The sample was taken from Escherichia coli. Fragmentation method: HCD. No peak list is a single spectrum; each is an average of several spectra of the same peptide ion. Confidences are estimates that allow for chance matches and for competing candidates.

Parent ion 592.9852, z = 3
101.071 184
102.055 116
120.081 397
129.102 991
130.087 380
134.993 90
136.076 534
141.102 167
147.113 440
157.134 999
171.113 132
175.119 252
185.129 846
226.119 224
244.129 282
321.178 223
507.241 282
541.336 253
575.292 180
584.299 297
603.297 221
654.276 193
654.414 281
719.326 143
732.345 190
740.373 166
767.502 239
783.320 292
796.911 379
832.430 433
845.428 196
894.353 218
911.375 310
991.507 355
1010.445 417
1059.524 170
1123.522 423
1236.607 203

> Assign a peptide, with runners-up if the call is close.
IALDKIIVQEM[Oxidation]GESSK
Chance of being right: 99%

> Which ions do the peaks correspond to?
imm(Q)	101.07
imm(E)	102.06
y1-H2O	129.10
y1-NH3	130.09
y1	147.11
a2	157.13
b2	185.13
int DK	244.13
y3	321.18
y5	507.24
b5	541.34
y6	654.28
b6	654.41
y7-CH4SO	719.33
y13^2	740.37
b7	767.50
y7	783.32
y14^2	796.91
y15^2	832.43
y8-NH3	894.35
y8	911.38
y9	1010.45
y10-CH4SO	1059.52
y10	1123.52
y11	1236.61

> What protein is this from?
Uncharacterized protein YggN (yggN, P0ADS9), residues 100 to 115.

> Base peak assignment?
m/z: 157.134 | Ion: a2 | Description: the first 2 residues (IA), charge 1+, minus CO

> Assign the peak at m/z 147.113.
The peak at m/z 147.113 comes from y1, that is, the last residue (K), charge 1+.